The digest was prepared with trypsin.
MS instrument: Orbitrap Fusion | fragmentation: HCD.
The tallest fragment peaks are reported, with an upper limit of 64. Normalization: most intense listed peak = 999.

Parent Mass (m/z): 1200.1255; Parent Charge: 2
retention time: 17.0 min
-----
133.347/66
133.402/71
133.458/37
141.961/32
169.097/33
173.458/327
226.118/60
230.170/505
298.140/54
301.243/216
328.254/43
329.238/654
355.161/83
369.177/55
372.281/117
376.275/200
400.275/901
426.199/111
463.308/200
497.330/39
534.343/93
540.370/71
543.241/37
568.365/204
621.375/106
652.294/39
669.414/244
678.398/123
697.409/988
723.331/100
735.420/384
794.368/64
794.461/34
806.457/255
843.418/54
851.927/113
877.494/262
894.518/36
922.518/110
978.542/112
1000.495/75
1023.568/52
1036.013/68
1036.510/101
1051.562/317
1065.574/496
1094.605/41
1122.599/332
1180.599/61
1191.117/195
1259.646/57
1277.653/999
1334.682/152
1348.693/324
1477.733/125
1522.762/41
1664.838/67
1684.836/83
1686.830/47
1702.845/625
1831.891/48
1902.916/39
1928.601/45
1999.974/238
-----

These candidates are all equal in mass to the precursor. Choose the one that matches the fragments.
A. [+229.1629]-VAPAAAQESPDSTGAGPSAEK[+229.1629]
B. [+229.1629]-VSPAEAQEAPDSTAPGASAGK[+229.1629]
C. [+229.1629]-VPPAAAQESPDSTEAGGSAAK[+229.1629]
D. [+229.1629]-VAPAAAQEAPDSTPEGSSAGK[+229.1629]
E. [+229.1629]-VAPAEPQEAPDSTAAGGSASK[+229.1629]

E; [+229.1629]-VAPAEPQEAPDSTAAGGSASK[+229.1629].

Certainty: almost certain
Fragment assignments: 169.097 -> int AP; 226.118 -> int PQ; 230.170 -> intact tag; 298.140 -> int PAE; 301.243 -> a1; 329.238 -> b1; 355.161 -> int EPQ; 369.177 -> int APAE; 372.281 -> a2; 376.275 -> y1; 400.275 -> b2; 426.199 -> int AEPQ; 463.308 -> y2; 497.330 -> b3; 534.343 -> y3; 540.370 -> a4; 543.241 -> int PDSTAA; 568.365 -> b4; 621.375 -> y4; 652.294 -> int PAEPQE; 669.414 -> a5; 678.398 -> y5; 697.409 -> b5; 735.420 -> y6; 794.461 -> b6; 806.457 -> y7; 843.418 -> y16-NH3^2; 851.927 -> y16^2; 877.494 -> y8; 922.518 -> b7; 978.542 -> y9; 1000.495 -> y19^2; 1023.568 -> a8; 1036.013 -> y20^2; 1036.510 -> y20^2+i; 1051.562 -> b8; 1065.574 -> y10; 1094.605 -> a9; 1122.599 -> b9; 1180.599 -> y11; 1191.117 -> p-H2O^2; 1259.646 -> y12-H2O; 1277.653 -> y12; 1334.682 -> b11; 1348.693 -> y13; 1477.733 -> y14; 1522.762 -> b13; 1664.838 -> b15; 1684.836 -> y16-H2O; 1702.845 -> y16; 1831.891 -> y17; 1902.916 -> y18; 1999.974 -> y19